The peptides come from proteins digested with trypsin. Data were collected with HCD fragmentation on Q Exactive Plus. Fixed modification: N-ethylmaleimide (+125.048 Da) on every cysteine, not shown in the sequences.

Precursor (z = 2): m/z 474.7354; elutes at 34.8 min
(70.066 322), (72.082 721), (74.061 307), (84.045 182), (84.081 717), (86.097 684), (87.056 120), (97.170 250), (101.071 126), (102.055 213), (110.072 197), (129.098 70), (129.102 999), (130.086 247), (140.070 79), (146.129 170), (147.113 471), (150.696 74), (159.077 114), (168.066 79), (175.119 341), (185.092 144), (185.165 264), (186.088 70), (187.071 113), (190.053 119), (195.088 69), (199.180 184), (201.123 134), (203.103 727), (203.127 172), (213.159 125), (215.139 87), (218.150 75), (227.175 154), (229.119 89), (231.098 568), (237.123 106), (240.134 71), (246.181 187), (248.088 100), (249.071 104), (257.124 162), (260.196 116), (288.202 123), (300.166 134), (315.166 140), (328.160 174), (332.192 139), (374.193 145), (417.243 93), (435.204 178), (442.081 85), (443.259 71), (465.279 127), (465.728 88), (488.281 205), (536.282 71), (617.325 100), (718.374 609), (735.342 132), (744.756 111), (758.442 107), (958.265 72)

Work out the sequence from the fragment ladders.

For the precursor at m/z 474.7354 in charge state 2+, the neutral mass is 947.456 Da.

y ladder as read from the C-terminus, with water plus a proton (19.018) as the base:
y1 175.119: +156.101 = R
y2 288.202: +113.083 = L/I
y3 417.243: +129.041 = E
y4 488.281: +71.038 = A
y5 617.325: +129.044 = E
y6 718.374: +101.049 = T
Mass difference, last y ion to MH+: 230.09 = perhaps E + T, or M + V (order unknown)

Together the steps give <gap 230.09>TEAELR, with each open stretch written as its mass. Leu and Ile weigh the same, so both are written L.

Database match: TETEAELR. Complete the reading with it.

TE weighs 230.090, for the gap of 230.09.
Calculated mass 947.456 Da; observed 947.456 Da.

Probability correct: 99%
Peaks accounted for:
ion	m/z
a1	74.06
immonium E-H2O	84.05
immonium L/I	86.10
immonium E	102.06
y1	175.12
a2	203.10
b2	231.10
y2	288.20
y5-H2O(2+)	300.17
y3	417.24
precursor-H2O(2+)	465.73
y4	488.28
y5	617.33
y6	718.37